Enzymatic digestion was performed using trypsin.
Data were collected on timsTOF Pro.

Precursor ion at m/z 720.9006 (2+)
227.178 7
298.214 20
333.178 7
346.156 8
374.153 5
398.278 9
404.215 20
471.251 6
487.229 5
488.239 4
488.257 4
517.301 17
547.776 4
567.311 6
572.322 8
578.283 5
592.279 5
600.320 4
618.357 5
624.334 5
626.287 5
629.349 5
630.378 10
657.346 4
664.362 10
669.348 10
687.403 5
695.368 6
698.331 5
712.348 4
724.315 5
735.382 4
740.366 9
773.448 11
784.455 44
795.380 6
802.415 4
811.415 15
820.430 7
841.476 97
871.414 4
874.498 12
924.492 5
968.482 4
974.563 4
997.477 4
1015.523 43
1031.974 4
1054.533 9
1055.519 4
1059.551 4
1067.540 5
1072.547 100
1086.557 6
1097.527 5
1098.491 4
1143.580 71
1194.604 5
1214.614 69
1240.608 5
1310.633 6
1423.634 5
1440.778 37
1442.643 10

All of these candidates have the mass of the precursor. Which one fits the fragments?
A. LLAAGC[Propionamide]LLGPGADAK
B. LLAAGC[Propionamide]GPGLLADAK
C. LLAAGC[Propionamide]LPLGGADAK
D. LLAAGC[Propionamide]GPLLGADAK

Answer: B

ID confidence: 0.99
Peak assignments:
y3 +DAK: 333.178
y4 +A: 404.215
y5 +L: 517.301
y6 +L: 630.378
y7 +G: 687.403
y8 +P: 784.455
y9 +G: 841.476
y10 +C[Propionamide]: 1015.523
y11 +G: 1072.547
y12 +A: 1143.580
y13 +A: 1214.614
y14²⁺ +L: 664.362
b2 +LL: 227.178
b3 +A: 298.214
b6 +AGC[Propionamide]: 600.320
b7 +G: 657.346
b9 +PG: 811.415
b10 +L: 924.492
y11-H2O: 1054.533
y11-NH3: 1055.519
a6: 572.322
a7: 629.349
internal-AAGC[Propionamide]: 374.153
internal-PGLLAD: 567.311